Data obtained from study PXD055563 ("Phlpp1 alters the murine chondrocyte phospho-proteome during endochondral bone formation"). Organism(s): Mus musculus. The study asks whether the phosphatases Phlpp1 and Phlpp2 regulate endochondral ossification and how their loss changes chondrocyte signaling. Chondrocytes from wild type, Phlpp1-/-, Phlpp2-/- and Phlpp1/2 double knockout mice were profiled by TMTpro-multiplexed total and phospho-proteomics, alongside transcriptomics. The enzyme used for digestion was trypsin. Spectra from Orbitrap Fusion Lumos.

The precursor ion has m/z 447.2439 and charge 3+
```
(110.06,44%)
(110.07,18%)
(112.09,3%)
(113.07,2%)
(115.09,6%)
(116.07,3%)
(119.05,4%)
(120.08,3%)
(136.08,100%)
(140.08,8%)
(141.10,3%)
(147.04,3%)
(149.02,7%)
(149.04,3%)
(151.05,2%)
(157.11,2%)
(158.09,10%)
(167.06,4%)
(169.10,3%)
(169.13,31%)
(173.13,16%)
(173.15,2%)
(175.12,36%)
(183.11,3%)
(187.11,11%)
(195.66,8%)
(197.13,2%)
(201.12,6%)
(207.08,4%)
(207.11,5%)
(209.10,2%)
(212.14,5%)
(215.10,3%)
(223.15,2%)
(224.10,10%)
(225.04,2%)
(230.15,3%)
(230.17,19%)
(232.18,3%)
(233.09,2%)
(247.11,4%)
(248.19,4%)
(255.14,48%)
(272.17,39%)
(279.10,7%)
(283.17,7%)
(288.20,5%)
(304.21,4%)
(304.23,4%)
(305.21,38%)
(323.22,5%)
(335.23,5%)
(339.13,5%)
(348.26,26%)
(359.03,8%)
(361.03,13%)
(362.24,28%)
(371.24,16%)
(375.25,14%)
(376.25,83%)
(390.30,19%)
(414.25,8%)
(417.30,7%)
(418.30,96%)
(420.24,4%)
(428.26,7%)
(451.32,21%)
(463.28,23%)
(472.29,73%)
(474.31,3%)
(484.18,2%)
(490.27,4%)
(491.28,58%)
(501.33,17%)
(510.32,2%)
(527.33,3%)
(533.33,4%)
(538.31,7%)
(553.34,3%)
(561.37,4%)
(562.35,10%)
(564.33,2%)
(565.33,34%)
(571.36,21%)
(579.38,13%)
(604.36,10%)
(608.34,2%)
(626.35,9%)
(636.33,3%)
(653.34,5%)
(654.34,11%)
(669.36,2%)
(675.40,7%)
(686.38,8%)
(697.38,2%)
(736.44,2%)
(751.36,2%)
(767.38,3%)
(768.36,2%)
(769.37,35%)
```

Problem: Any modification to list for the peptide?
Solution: Yes, namely a TMTpro tag on the N-terminus.

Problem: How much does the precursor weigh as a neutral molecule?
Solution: With 1.00728 as the proton mass, (m/z − 1.00728) × 3 = 1338.710 Da.

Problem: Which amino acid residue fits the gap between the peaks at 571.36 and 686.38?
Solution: The peaks are 115.02 apart, matching aspartate (D) with residue mass 115.03.

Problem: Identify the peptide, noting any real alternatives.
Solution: [TMTpro]-GEYDVTVPR
Match confidence: very strong

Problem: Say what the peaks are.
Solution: 175.12 y_1, 272.17 y_2, 371.24 y_3, 472.29 y_4, 571.36 y_5, 686.38 y_6, 362.24 b_1, 491.28 b_2, 654.34 b_3, 769.37 b_4, 157.11 y_1-H2O, 158.09 y_1-NH3, 255.14 y_2-NH3, 553.34 y_5-H2O, 669.36 y_6-NH3, 636.33 b_3-H2O, 751.36 b_4-H2O, 463.28 a_2, 626.35 a_3, 112.09 Imm-R-NH3, 136.08 Imm-Y, 305.21 cleaved tag
Probable co-eluting peptide: [TMTpro]-DLAAHLPAAR, charge 3, m/z 446.93; its peaks: 414.25 y_4, 527.33 y_5, 533.33 b_2, 604.36 b_3, 675.40 b_4